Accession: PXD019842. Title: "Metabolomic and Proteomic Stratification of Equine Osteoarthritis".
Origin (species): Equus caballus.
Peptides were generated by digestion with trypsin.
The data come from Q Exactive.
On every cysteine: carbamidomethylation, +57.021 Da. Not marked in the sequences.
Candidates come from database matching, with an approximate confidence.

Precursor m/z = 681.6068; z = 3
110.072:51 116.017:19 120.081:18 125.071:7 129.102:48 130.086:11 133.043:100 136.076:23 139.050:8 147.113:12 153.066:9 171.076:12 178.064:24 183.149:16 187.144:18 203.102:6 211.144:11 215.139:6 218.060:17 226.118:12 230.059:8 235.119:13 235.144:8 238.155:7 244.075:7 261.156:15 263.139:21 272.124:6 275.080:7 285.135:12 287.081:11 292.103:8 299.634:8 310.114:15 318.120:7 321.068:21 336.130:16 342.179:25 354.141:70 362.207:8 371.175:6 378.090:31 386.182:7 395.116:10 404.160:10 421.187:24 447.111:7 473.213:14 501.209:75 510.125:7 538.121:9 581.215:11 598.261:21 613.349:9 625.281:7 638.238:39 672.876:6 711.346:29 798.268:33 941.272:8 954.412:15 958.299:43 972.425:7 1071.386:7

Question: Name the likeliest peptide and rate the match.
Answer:
  DTHFPICTLCCGCCNK | 99%

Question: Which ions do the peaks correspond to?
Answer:
mz,ion
147.113,y1 +K
261.156,y2 +N
421.187,y3 +C
581.215,y4 +C
638.238,y5 +G
798.268,y6 +C
958.299,y7 +C
1071.386,y8 +L
354.141,b3 +DTH
501.209,b4 +F
598.261,b5 +P
299.634,b5++
711.346,b6 +I
972.425,b8 +CT
129.102,y1-H2O
130.086,y1-NH3
404.160,y3-NH3
941.272,y7-NH3
336.130,b3-H2O
954.412,b8-H2O
473.213,a4
183.149,int PI-CO
187.144,int TL-CO
211.144,int PI
215.139,int TL
218.060,int CG
275.080,int CN
285.135,int HF
321.068,int CC
371.175,int PIC
378.090,int CCG
386.182,int THF
538.121,int CCGC
110.072,Imm-H
120.081,Imm-F
133.043,Imm-C(cam)

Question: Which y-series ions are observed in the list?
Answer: y1, y2, y3, y4, y5, y6, y7 and y8.

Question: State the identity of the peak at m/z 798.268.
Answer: m/z: 798.268 | Ion: y6 | Description: the last 6 residues (CGCCNK), charge 1+

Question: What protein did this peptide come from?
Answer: Hepcidin antimicrobial peptide (A0A3Q2H0R5), residues 98 to 113; number of other genes with the same peptide: 2.